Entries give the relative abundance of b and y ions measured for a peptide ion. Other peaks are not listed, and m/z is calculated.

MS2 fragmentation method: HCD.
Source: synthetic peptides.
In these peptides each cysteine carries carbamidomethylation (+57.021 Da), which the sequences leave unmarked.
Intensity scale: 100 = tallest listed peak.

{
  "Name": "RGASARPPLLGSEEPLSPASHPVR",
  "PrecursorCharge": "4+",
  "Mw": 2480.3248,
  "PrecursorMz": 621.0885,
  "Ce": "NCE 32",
  "productMz": [175.119,254.653,298.169,300.172,333.688,371.240,382.214,425.730,453.767,474.588,506.939,508.299,510.309,530.799,538.820,573.644,582.336,595.331,599.337,646.857,666.368,696.390,703.357,711.378,759.905,763.421,816.447,850.453,859.963,963.537,987.524,1060.590],
  "int": [4,1,7,1,2,9,26,11,2,1,1,4,3,3,4,3,6,8,1,24,8,1,3,100,4,40,17,22,18,3,3,2],
  "ann": ["y1","y4++","y5++","b6++","y6++","y3","y7++","y8++","b9++","b14+++","b15+++","y4","b10++","y10++","b11++","b17+++","b12++","y5","b6","b13++","y6","b7","y13++","b14++","b15++","y7","b16++","y8","b17++","y9","b20++","y10"]
}

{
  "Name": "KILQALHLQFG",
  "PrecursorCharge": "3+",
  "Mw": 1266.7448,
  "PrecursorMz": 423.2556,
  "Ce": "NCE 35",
  "productMz": [223.108,242.186,355.270,402.758,459.300,483.329,523.329,554.366,596.864,601.309,667.450,714.393,804.509,917.593],
  "int": [47,12,13,100,30,4,24,5,1,1,24,1,26,13],
  "ann": ["y2","b2","b3","b7++","b8++","b4","b9++","b5","b10++","y5","b6","y6","b7","b8"]
}

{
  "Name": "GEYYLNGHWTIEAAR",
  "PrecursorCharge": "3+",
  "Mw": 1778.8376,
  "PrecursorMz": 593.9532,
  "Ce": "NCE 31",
  "productMz": [175.119,187.071,246.156,280.164,317.193,350.135,446.236,492.257,520.767,559.320,577.789,634.331,660.367,715.862,797.394,846.447,983.506,1040.527,1154.570,1267.654],
  "int": [29,45,5,3,17,26,28,36,22,22,57,100,58,90,72,81,18,20,20,9],
  "ann": ["y1","b2","y2","y5++","y3","b3","y4","y8++","y9++","y5","y10++","y11++","y6","y12++","y13++","y7","y8","y9","y10","y11"]
}

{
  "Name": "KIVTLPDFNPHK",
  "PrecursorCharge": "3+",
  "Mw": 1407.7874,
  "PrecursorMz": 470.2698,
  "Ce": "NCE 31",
  "productMz": [147.113,191.116,221.655,242.186,248.137,284.172,321.672,341.255,379.185,381.224,427.711,442.302,484.253,495.267,534.777,555.386,584.311,640.854,642.336,757.363,767.466,854.416,914.535,967.500,1028.578,1068.547],
  "int": [16,4,1,7,1,18,12,11,1,65,100,39,8,12,2,51,3,2,42,45,15,80,2,5,1,7],
  "ann": ["y1","y3++","b4++","b2","y4++","y2","y5++","b3","y6++","y3","y7++","b4","y8++","y4","y9++","b5","y10++","y11++","y5","y6","b7","y7","b8","y8","b9","y9"]
}

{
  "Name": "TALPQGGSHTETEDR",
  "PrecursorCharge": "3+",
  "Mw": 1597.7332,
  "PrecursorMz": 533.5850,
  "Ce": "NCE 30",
  "productMz": [173.092,175.119,286.176,290.146,375.667,419.188,444.196,516.223,520.236,544.734,608.763,649.279,657.289,713.831,749.350,750.326,887.385,1088.460,1216.519],
  "int": [27,3,8,2,1,1,1,1,2,6,5,3,100,14,2,2,1,4,1],
  "ann": ["b2","y1","b3","y2","y6++","y3","y7++","y9++","y4","y10++","y11++","y5","y12++","y13++","y14++","y6","y7","y10","y11"]
}

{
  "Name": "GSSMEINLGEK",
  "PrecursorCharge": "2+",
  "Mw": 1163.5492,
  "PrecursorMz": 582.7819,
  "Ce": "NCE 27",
  "productMz": [145.061,147.113,232.093,276.155,333.177,363.133,401.719,446.261,467.239,492.176,510.755,554.271,560.304,605.260,673.388,802.430,832.387,933.471,1020.503],
  "int": [7,7,10,3,20,3,2,11,12,4,8,1,35,1,64,100,1,35,23],
  "ann": ["b2","y1","b3","y2","y3","b4","y7++","y4","y8++","b5","y9++","y10++","y5","b6","y6","y7","b8","y8","y9"]
}

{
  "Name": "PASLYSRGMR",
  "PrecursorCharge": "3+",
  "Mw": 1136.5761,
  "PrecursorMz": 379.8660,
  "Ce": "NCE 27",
  "productMz": [169.097,175.119,256.129,260.145,303.661,306.159,363.181,369.213,385.192,441.734,482.239,485.250,519.282,520.769,606.314,769.377,969.493],
  "int": [5,5,1,1,1,1,2,1,4,5,1,61,1,100,1,1,1],
  "ann": ["b2","y1","b3","y4++","y5++","y2","y3","b4","y6++","y7++","b9++","y8++","y4","y9++","y5","y6","y8"]
}

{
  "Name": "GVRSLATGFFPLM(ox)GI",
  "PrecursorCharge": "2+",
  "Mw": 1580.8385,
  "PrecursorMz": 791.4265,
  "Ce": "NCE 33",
  "productMz": [132.102,157.097,189.123,313.198,336.159,371.714,400.230,445.248,449.243,513.314,518.782,546.296,567.309,584.352,623.851,685.399,693.364,697.368,742.421,889.489,1036.557,1133.610,1182.623,1246.694,1393.730,1450.751],
  "int": [1,1,4,5,49,1,2,4,6,4,5,67,8,8,2,6,11,1,8,35,100,2,1,17,1,1],
  "ann": ["y1","b2","y2","b3","y3","b8++","b4","b9++","y4","b5","b10++","y5","b11++","b6","b12++","b7","y6","b13++","b8","b9","b10","b11","y11","b12","b13","b14"]
}

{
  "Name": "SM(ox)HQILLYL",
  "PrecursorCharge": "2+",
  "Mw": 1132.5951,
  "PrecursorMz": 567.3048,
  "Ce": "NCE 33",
  "productMz": [132.102,235.075,295.165,307.142,363.684,372.134,408.249,420.226,500.192,501.758,613.276,726.360,839.444,1002.508],
  "int": [36,1,88,4,10,11,2,3,48,1,78,100,51,10],
  "ann": ["y1","b2","y2","b5++","b6++","b3","y3","b7++","b4","b8++","b5","b6","b7","b8"]
}

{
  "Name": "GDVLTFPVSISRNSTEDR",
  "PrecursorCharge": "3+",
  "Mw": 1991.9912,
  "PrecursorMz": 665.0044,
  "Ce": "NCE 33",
  "productMz": [173.056,175.119,272.124,290.146,486.256,582.784,680.844,754.379,804.902,852.434,861.444,910.979],
  "int": [2,17,21,11,2,4,62,43,100,8,41,2],
  "ann": ["b2","y1","b3","y2","b5","y10++","y12++","y13++","y14++","b16++","y15++","y16++"]
}

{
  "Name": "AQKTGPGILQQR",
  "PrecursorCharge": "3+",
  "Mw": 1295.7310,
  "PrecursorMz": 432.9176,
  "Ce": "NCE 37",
  "productMz": [175.119,200.103,216.122,272.664,303.178,320.674,328.198,406.243,429.246,431.236,434.754,485.277,486.267,544.320,549.325,640.341,657.404,714.426,753.425,811.478,868.500,969.548],
  "int": [31,11,1,3,26,1,1,5,2,73,1,1,5,100,3,10,10,26,4,11,18,18],
  "ann": ["y1","b2","y3++","y4++","y2","b7++","b3","y7++","b4","y3","y8++","y9++","b5","y4","y10++","b7","y5","y6","b8","y7","y8","y9"]
}

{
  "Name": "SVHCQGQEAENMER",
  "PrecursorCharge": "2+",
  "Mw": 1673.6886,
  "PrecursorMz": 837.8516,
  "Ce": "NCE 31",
  "productMz": [175.119,324.167,484.197,549.245,612.256,669.277,676.272,678.288,744.801,749.325,797.336,878.367,926.378,1006.426,1063.447,1191.506,1351.536],
  "int": [10,39,13,6,5,4,4,4,100,14,4,13,4,5,40,27,43],
  "ann": ["y1","b3","b4","y4","b5","b6","y11++","y5","y12++","y6","b7","y7","b8","y8","y9","y10","y11"]
}

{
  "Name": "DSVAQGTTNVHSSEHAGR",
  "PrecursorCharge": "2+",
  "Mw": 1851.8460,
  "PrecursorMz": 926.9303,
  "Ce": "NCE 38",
  "productMz": [175.119,203.066,232.140,302.135,303.178,373.172,440.236,569.279,597.784,648.308,656.311,659.299,676.819,743.343,776.367,880.402,973.458,979.470,1093.513,1194.561,1295.609,1352.630,1480.689,1551.726],
  "int": [11,25,15,45,21,23,36,10,3,4,22,3,14,69,9,100,4,24,28,29,15,54,9,9],
  "ann": ["y1","b2","y2","b3","y3","b4","y4","y5","y11++","y12++","y6","b7","y13++","y7","y15++","y8","b10","y9","y10","y11","y12","y13","y14","y15"]
}